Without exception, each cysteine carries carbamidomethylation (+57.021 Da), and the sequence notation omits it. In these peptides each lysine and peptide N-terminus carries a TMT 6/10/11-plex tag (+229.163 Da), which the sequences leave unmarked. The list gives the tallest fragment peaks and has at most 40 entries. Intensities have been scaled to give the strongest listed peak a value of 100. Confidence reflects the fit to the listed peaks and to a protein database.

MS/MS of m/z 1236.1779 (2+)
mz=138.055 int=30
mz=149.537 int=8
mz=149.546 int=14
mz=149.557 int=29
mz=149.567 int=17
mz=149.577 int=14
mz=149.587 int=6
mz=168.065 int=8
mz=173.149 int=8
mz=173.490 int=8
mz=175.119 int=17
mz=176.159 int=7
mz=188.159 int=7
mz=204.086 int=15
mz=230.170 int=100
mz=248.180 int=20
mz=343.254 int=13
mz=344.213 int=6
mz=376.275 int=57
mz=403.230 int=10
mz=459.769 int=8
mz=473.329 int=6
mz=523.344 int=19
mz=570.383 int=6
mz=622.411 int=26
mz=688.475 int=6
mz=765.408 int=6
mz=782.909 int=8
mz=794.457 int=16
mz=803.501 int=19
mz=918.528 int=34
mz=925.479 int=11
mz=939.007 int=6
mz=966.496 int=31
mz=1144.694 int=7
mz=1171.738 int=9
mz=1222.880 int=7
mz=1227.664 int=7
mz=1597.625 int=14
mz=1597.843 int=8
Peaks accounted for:
- 376.275: y1
- 523.344: y2
- 622.411: y3
- 794.457: y5
- 688.475: b2
- 803.501: b3
- 918.528: b4
- 1144.694: b6
- 782.909: b9^2+
- 925.479: b12^2+
- 966.496: b13-NH3^2+
- 1227.664: prec-NH3^2+
- 230.170: cleaved tag
Interpretation: TKDDIIMCEIGDVFK
Assignment confidence: firm
Modifications: only the fixed ones
Elemental formula: C101[13C]12H186N21[15N]3O32S2
Monoisotopic mass: 2470.3420 Da
Mass error: -0.3 ppm
Share of listed intensity explained: 53%
Bonds covered: 9 of 14
Residues whose order the peaks leave open: T1-K2, M7-E9, G11-D12

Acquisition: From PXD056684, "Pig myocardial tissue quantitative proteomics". Sample: Sus scrofa domesticus. Conditions of this sample: strain: Large White; material: myocardial tissue. Digest: trypsin. Fragmentation by HCD; spectra measured on Orbitrap Fusion.